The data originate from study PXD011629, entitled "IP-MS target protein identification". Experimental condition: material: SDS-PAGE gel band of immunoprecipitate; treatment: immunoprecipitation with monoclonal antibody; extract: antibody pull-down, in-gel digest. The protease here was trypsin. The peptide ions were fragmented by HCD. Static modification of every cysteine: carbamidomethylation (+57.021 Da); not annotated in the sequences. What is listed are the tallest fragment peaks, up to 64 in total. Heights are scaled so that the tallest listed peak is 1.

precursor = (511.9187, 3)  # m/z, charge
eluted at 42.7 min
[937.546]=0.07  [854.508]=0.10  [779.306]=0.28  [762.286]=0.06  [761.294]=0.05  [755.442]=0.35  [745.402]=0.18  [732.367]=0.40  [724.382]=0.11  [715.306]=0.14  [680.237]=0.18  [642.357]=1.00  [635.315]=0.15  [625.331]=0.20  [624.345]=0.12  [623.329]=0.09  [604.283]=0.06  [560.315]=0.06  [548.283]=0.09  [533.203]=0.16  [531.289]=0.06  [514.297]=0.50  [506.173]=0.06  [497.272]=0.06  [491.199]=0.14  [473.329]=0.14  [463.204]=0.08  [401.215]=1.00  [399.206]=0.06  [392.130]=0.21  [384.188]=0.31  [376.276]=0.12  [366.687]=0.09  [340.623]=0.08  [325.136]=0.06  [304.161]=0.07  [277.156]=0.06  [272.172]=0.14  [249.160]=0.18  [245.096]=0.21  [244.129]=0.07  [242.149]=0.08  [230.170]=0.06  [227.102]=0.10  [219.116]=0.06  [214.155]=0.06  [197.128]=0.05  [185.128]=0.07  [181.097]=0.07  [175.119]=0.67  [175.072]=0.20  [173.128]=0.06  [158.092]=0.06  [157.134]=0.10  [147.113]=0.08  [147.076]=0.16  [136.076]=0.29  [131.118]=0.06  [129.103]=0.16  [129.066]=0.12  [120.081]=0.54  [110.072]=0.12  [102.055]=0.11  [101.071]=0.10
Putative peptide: SSNPM[Oxidation]M[Oxidation]VLQLPER 0.99
Formula: C63H108N18O22S2 | Mass error: +1.0 ppm | Protein: mRNA export factor RAE1 (RAE1, P78406) | Residues: 160-172 | Protein's organism: Homo sapiens | Measured neutral mass: 1532.734 Da | Order taken from the database: N3-M5
Assigned peaks:
175.119: y1
304.161: y2
401.215: y3
514.297: y4
642.357: y5
755.442: y6
854.508: y7
175.072: b2
533.203: b5
680.237: b6
779.306: b7
158.092: y1-NH3
384.188: y3-NH3
497.272: y4-NH3
624.345: y5-H2O
625.331: y5-NH3
937.546: y8-CH4SO
715.306: b7-CH4SO
761.294: b7-H2O
762.286: b7-NH3
147.076: a2
214.155: int(LQ-CO)
227.102: int(PE)
242.149: int(LQ)
245.096: int(PM[Oxidation])
392.130: int(PM[Oxidation]M[Oxidation])
491.199: int(PM[Oxidation]M[Oxidation]V)
506.173: int(NPM[Oxidation]M[Oxidation])
604.283: int(PM[Oxidation]M[Oxidation]VL)
101.071: immonium Q
102.055: immonium E